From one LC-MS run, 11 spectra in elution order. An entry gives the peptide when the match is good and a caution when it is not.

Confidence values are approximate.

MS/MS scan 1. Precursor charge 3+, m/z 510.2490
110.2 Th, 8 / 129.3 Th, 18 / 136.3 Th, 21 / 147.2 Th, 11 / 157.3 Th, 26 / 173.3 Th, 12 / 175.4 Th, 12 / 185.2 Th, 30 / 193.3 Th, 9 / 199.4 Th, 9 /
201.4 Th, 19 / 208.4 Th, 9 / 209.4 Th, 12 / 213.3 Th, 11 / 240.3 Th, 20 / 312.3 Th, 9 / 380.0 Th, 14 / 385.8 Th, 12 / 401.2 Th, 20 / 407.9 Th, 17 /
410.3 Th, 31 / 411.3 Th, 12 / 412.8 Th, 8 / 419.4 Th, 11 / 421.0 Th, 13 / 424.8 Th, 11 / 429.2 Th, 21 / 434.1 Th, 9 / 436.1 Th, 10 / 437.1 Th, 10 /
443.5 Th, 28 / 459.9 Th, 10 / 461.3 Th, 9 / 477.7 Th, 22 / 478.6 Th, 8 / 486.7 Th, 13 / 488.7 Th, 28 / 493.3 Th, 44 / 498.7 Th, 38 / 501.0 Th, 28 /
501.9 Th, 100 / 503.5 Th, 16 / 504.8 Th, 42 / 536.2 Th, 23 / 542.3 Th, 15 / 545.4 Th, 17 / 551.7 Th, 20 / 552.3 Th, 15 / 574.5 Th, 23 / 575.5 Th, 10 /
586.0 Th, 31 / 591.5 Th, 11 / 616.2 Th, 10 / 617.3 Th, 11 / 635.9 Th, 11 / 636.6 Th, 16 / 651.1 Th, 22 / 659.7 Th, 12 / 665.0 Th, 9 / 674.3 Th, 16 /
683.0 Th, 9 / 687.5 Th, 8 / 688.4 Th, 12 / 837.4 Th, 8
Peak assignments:
- y2, 312.3
- y6 2+, 385.8
- y8 2+, 477.7
- y9 2+, 542.3
- y10 2+, 586.0
- y11 2+, 636.6
- b6, 688.4
- b4-NH3, 429.2
- Imm-H, 110.2
Sequences that fit: {"EQTSELASELQ(+0.98)HR": 0.90}

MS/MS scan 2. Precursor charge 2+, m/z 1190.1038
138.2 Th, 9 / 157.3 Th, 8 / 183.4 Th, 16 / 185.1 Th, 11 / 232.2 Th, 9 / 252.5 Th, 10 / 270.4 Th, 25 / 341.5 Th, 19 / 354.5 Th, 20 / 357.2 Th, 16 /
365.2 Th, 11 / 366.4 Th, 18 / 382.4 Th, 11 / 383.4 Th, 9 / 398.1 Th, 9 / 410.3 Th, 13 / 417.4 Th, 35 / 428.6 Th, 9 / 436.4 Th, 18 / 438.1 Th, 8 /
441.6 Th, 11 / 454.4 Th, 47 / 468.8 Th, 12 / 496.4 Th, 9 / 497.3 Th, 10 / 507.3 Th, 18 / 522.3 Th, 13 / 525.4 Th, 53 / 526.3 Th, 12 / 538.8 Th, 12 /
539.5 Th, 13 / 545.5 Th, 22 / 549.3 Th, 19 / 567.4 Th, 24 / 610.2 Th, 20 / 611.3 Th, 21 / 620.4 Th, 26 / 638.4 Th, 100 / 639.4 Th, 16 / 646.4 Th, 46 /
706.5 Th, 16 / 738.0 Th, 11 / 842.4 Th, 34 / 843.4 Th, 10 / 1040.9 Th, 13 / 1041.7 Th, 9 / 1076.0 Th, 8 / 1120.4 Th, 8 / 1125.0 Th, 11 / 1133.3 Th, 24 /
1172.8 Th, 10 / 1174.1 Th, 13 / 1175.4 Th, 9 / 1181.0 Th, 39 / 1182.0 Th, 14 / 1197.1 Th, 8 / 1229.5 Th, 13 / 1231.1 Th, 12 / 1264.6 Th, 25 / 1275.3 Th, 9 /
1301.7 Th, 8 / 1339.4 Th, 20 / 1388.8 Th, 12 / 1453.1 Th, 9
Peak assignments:
- y2, 232.2
- y4, 417.4
- y5, 545.5
- y6, 646.4
- y8, 842.4
- y13, 1301.7
- y14, 1388.8
- b5, 496.4
- b6, 567.4
- b7, 638.4
- y1-H2O, 157.3
- b6-H2O, 549.3
- b7-H2O, 620.4
- parent-H2O 2+, 1181.0
- b7 isotope, 639.4
- y8 isotope, 843.4
Sequences that fit: {"LPSPTAAPQQSASQ(+0.98)ATPVTQGQGR": 0.45, "LPSPTAAPQQSASQATPVTQGQGR at M+1": 0.35}

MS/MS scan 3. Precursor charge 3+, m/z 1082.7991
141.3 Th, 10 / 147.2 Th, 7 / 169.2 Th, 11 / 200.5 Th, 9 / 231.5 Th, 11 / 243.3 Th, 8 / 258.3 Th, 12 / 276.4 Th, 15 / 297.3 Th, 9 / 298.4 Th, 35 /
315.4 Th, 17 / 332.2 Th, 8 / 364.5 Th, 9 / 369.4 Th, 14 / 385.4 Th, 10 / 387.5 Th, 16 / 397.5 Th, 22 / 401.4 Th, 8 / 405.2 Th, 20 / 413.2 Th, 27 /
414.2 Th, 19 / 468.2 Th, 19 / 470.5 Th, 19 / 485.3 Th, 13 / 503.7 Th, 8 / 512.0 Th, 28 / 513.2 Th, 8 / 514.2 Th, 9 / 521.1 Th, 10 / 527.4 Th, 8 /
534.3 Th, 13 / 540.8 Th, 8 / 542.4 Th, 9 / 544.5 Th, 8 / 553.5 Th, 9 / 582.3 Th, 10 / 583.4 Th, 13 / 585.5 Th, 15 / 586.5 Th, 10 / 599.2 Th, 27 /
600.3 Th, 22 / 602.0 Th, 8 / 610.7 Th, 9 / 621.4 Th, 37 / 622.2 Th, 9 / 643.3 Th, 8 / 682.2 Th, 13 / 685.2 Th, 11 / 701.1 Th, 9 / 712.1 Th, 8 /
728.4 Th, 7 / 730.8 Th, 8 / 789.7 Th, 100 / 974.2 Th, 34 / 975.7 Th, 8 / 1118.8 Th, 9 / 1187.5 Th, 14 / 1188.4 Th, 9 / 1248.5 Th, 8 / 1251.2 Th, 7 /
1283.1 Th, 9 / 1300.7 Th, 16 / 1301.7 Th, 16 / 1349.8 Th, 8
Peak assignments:
- y1, 147.2
- y2, 276.4
- y3, 405.2
- y4, 534.3
- y5, 621.4
- y7, 789.7
- y11, 1248.5
- y12, 1349.8
- y18 2+, 974.2
- b3, 315.4
- b5, 485.3
- b7, 728.4
- b12, 1300.7
- y2-H2O, 258.3
- y23-H2O 2+, 1251.2
- b3-H2O, 297.3
- b3-NH3, 298.4
- b6-H2O, 582.3
- b6-NH3, 583.4
Sequences that fit: {"QADVADQQTTELPAENGETEN(+0.98)QSPASEEEK": 0.45, "QADVADQQTTELPAEN(+0.98)GETENQSPASEEEK": 0.25, "QADVADQQTTELPAENGETENQ(+0.98)SPASEEEK": 0.20}

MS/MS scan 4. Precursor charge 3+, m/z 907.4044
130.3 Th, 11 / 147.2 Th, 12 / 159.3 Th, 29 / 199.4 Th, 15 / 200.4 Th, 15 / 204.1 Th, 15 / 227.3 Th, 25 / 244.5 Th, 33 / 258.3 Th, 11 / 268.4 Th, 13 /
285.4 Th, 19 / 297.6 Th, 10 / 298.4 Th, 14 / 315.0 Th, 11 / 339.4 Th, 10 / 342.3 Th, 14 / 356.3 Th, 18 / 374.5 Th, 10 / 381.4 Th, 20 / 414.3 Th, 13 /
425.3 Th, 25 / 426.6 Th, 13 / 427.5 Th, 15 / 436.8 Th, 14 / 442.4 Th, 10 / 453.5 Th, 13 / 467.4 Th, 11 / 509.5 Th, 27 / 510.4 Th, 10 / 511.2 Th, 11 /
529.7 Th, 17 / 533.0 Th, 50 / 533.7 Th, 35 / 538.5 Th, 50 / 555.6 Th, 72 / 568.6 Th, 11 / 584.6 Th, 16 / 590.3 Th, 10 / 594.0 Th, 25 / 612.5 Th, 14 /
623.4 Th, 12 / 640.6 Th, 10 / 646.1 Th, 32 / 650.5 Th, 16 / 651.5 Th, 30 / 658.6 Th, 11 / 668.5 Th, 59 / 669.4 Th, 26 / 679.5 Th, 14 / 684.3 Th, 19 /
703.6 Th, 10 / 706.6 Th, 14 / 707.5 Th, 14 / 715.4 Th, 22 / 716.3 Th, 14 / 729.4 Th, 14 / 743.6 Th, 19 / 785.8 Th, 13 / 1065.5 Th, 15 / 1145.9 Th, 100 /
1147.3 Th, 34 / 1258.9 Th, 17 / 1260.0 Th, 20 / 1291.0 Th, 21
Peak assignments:
- y1, 147.2
- y3, 381.4
- y9 2+, 533.0
- y11 2+, 646.1
- y12 2+, 703.6
- b2, 285.4
- b3, 414.3
- b5, 612.5
- b6, 743.6
- b8 2+, 529.7
- b11 2+, 715.4
- y1-NH3, 130.3
- y2-H2O, 200.4
- Imm-W, 159.3
Sequences that fit: {"QREPTMQWQEDPEPEDENVYAK at M+1": 0.80}

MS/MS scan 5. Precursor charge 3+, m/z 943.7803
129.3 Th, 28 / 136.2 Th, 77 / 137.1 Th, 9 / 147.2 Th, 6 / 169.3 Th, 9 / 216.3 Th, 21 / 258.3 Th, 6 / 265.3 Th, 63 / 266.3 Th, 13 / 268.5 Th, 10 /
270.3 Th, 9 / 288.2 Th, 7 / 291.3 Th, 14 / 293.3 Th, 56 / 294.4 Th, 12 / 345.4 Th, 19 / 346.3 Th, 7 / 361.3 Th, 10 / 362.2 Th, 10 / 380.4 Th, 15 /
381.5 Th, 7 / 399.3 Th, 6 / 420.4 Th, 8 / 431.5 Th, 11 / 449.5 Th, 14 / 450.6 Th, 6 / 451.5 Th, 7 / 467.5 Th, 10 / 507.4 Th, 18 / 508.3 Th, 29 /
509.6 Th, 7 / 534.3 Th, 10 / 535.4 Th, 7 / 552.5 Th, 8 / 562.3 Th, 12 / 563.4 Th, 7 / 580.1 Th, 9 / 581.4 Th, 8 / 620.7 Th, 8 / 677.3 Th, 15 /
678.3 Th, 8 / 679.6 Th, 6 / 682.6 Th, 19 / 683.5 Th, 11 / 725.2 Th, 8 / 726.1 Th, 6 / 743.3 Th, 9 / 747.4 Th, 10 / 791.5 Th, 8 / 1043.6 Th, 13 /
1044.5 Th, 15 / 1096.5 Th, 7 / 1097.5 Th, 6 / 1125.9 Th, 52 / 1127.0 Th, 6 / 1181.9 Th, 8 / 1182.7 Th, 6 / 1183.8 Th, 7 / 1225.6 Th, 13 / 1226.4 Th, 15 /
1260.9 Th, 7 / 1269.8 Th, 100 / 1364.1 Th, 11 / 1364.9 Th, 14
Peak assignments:
- y1, 147.2
- y3, 291.3
- y4, 420.4
- y5, 507.4
- y6, 620.7
- y7, 677.3
- y8, 791.5
- y14 2+, 682.6
- y17 3+, 581.4
- y20 2+, 1043.6
- y22 2+, 1181.9
- y23 2+, 1225.6
- b2, 293.3
- b3, 380.4
- b4, 467.5
- b6, 743.3
- b23 2+, 1269.8
- y1-H2O, 129.3
- y2-H2O, 216.3
- b5-H2O, 562.3
- a2, 265.3
- a5, 552.5
- Imm-Y, 136.2
- y7 isotope, 678.3
Sequences that fit: {"YESSLYSQEYSKPAVASFNGLSEGSK at M+1": 0.45, "YESSLYSQEYSKPAVASFN(+0.98)GLSEGSK": 0.35, "YESSLYSQ(+0.98)EYSKPAVASFNGLSEGSK": 0.05}

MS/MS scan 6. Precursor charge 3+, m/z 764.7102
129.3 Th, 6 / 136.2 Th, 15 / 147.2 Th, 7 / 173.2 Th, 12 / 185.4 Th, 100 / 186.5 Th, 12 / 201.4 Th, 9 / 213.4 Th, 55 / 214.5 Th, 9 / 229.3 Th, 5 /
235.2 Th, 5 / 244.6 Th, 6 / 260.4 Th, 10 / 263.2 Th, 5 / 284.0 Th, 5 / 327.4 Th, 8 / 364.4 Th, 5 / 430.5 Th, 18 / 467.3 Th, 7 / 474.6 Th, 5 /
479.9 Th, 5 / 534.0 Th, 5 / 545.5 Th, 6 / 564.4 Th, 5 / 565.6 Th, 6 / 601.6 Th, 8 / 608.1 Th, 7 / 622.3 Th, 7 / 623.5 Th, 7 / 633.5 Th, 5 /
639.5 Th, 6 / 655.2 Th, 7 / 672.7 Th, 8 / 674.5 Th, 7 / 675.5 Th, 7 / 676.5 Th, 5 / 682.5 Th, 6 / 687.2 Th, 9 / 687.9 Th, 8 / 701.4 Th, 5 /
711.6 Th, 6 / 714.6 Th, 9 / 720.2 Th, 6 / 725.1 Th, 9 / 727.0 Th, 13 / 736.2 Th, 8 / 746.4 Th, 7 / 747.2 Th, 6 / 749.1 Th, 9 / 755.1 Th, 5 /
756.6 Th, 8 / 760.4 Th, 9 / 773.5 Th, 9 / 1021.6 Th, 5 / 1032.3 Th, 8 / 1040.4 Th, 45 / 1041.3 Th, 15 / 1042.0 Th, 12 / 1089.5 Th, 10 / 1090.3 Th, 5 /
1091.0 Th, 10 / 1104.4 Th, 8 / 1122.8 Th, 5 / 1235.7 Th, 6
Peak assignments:
- y1, 147.2
- y2, 260.4
- y4, 430.5
- y5, 545.5
- y6, 674.5
- y7, 773.5
- y11, 1235.7
- y12 2+, 687.2
- y18 2+, 1040.4
- y19 2+, 1089.5
- y19 3+, 727.0
- b2, 213.4
- b3, 327.4
- b10 2+, 564.4
- y1-H2O, 129.3
- y7-NH3, 756.6
- a2, 185.4
- Imm-Y, 136.2
Sequences that fit: {"IVNDDQSFHADLYVEDGLIK at M+1": 0.65, "IVN(+0.98)DDQSFHADLYVEDGLIK": 0.15, "IVNDDQ(+0.98)SFHADLYVEDGLIK": 0.10}

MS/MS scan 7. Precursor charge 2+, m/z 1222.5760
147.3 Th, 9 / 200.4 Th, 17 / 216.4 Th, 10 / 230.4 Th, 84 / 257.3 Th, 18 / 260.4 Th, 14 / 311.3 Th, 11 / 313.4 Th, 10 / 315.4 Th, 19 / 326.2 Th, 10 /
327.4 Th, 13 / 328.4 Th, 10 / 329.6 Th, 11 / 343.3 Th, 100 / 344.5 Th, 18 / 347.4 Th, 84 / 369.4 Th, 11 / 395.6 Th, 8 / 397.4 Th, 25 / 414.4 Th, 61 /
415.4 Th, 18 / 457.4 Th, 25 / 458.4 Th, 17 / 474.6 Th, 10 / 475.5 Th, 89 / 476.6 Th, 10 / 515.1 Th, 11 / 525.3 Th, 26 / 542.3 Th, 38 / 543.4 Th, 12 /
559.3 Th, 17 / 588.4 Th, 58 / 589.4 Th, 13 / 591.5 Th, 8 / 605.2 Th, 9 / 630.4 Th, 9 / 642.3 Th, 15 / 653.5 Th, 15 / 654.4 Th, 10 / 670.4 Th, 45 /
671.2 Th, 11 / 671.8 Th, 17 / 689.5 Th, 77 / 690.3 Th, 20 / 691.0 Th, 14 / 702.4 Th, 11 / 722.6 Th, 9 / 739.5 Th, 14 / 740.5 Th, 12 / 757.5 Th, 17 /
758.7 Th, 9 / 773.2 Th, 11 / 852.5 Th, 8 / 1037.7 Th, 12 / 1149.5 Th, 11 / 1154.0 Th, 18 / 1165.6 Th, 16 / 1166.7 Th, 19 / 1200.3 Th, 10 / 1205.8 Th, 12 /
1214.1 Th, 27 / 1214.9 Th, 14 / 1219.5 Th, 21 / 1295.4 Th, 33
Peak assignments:
- y1, 147.3
- y2, 260.4
- y3, 347.4
- y4, 475.5
- y5, 588.4
- y6, 689.5
- y7, 852.5
- y9, 1037.7
- y10, 1166.7
- y11, 1295.4
- b2, 230.4
- b3, 343.3
- b4, 414.4
- b5, 542.3
- b6, 670.4
- b7, 757.5
- b10, 1149.5
- y4-H2O, 457.4
- b3-NH3, 326.2
- b4-NH3, 397.4
- b5-NH3, 525.3
- b6-NH3, 653.5
- b7-H2O, 739.5
- a3, 315.4
- b4 isotope, 415.4
- y4 isotope, 476.6
- b5 isotope, 543.4
- y5 isotope, 589.4
- y6 isotope, 690.3
- b7 isotope, 758.7
Sequences that fit: {"DNLAQQSFNMEQ(+0.98)ANYTIQSLK": 0.65, "DNLAQQSFNMEQANYTIQSLK at M+1": 0.15, "DNLAQQSFN(+0.98)MEQANYTIQSLK": 0.10, "DNLAQQSFNMEQAN(+0.98)YTIQSLK": 0.05}

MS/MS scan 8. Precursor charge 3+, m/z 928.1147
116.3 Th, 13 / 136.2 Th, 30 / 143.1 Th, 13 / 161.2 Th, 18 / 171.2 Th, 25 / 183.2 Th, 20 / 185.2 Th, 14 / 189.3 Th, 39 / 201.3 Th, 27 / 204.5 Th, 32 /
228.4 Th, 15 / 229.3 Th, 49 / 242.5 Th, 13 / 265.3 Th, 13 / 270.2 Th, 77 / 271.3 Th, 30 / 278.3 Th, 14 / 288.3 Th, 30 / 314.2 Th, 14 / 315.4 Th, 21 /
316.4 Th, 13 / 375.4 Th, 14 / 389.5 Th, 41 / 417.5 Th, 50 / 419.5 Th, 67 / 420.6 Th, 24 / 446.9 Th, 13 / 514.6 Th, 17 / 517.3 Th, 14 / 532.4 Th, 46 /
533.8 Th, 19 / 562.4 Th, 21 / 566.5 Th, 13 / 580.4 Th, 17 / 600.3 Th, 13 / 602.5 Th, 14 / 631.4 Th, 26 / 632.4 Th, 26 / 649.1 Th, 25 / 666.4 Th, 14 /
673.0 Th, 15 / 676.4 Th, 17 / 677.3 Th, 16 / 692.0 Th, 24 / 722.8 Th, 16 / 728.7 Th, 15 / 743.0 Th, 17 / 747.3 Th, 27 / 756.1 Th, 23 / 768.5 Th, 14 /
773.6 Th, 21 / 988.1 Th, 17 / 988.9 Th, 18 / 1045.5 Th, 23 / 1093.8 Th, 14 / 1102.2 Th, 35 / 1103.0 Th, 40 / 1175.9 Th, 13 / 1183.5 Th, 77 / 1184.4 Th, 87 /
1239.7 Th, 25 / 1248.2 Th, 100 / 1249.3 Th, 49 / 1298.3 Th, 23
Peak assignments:
- y2, 204.5
- y4, 419.5
- y5, 532.4
- y6, 631.4
- y14 2+, 756.1
- y18 2+, 988.1
- y21 2+, 1183.5
- b2, 189.3
- b3, 288.3
- b4, 417.5
- b5, 580.4
- y3-NH3, 315.4
- b2-H2O, 171.2
- b3-H2O, 270.2
- b5-H2O, 562.4
- b6-H2O, 676.4
- a2, 161.2
- y10 2+ or y5-H2O, 514.6
- Imm-Y, 136.2
- y4 isotope, 420.6
Sequences that fit: {"STVEYNIFEGMEC(+57.02)HGSPLVVISQGK at M+1": 0.80, "STVEYN(+0.98)IFEGMEC(+57.02)HGSPLVVISQGK": 0.05}

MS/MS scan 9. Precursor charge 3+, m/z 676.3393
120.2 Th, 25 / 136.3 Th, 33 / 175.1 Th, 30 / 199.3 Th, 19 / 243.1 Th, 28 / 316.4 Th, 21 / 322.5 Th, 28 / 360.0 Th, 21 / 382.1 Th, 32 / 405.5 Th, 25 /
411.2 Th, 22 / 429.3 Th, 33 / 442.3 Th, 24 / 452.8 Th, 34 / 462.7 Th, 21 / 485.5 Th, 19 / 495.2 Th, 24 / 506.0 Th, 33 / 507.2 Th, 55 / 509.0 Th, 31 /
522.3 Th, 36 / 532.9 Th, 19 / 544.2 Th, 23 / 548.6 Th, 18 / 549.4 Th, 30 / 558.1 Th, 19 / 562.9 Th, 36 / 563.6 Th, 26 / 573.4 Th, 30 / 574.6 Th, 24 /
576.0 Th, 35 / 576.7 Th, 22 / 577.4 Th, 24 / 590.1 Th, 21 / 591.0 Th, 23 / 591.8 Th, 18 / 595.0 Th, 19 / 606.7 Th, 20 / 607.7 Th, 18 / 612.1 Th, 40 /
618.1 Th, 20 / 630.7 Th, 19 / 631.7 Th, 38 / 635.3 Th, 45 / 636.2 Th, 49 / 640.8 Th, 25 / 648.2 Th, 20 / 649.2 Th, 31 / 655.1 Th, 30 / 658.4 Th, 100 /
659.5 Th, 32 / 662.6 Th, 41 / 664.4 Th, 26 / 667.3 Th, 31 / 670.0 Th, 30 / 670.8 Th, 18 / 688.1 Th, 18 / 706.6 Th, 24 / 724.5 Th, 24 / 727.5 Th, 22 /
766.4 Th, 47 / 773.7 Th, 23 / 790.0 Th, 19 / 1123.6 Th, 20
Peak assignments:
- y1, 175.1
- y4, 507.2
- y5, 635.3
- y6, 766.4
- y8 2+, 506.0
- y9, 1123.6
- b9 2+, 509.0
- b10 2+ or b5-H2O, 573.4
- parent-H2O 3+, 670.0
- Imm-F, 120.2
Sequences that fit: {"IKADYAQLLEDMQNAFR at M+1": 0.85}

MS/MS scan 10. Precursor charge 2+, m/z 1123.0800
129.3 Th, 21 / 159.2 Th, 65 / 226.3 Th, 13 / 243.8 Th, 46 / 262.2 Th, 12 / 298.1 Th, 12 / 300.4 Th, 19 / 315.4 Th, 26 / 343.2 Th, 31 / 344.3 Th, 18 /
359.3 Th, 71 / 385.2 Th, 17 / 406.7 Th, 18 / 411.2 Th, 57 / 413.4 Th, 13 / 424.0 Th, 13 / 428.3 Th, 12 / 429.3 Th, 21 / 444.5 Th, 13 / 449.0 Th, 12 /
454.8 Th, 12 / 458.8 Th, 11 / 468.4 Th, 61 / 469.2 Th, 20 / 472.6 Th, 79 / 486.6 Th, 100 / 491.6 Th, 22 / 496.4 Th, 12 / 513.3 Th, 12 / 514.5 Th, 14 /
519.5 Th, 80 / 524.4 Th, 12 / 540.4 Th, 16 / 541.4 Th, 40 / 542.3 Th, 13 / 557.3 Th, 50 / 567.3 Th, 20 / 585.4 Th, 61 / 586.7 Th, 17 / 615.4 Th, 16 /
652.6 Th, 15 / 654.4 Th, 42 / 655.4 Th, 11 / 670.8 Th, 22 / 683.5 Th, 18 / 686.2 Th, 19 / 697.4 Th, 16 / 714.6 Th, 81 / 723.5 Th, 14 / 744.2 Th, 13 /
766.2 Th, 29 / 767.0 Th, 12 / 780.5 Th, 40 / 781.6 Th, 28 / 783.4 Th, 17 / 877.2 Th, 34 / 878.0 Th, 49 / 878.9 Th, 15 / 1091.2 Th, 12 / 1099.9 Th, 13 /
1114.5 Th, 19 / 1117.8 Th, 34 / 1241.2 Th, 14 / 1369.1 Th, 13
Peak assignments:
- y2, 262.2
- y3, 359.3
- y4, 472.6
- y6, 683.5
- y7, 780.5
- y14 2+, 766.2
- b3, 429.3
- b5, 585.4
- b6, 714.6
- b3-H2O, 411.2
- b4-H2O, 468.4
- b5-H2O, 567.3
- a5, 557.3
- a7, 783.4
- parent-NH3 2+, 1114.5
- Imm-W, 159.2
- b4-H2O isotope, 469.2
Sequences that fit: {"EIWGVEPSDLQIPPPNLPKD at M+1": 0.80, "EIWGVEPSDLQ(+0.98)IPPPNLPKD": 0.05}

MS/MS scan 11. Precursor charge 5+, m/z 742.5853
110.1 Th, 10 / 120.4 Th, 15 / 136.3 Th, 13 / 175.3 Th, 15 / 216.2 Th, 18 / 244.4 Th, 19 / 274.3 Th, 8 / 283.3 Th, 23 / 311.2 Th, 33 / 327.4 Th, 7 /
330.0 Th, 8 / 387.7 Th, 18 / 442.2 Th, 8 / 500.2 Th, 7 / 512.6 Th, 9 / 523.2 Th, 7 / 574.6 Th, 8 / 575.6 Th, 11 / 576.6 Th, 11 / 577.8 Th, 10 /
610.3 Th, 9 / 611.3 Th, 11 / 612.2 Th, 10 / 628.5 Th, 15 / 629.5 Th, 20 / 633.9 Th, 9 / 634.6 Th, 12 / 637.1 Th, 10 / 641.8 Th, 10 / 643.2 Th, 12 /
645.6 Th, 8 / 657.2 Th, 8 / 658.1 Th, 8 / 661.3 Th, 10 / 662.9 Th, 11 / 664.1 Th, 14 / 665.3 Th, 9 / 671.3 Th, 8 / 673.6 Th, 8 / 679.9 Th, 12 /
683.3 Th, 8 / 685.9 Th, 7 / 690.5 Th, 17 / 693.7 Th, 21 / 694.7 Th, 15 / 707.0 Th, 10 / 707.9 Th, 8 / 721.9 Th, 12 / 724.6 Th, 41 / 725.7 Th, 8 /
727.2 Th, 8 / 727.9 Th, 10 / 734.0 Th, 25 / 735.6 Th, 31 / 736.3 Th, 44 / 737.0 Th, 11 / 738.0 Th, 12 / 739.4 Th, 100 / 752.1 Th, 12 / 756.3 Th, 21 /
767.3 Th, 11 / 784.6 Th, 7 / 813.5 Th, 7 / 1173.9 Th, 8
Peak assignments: -
Sequences that fit: no confident match

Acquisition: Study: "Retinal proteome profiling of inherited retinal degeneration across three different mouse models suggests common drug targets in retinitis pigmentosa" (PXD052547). The sample comes from Mus musculus. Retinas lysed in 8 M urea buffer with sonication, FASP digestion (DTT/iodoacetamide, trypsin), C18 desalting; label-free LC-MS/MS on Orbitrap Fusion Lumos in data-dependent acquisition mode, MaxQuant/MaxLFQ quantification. Recorded for this sample: material: retina; genotype: RhoP23H/WT heterozygous; health: retinitis pigmentosa model (autosomal dominant). Proteolysis was carried out with trypsin. Instrument: Orbitrap Fusion Lumos; fragmentation: HCD. Fragment masses are of low resolution, good to about 0.5 m/z.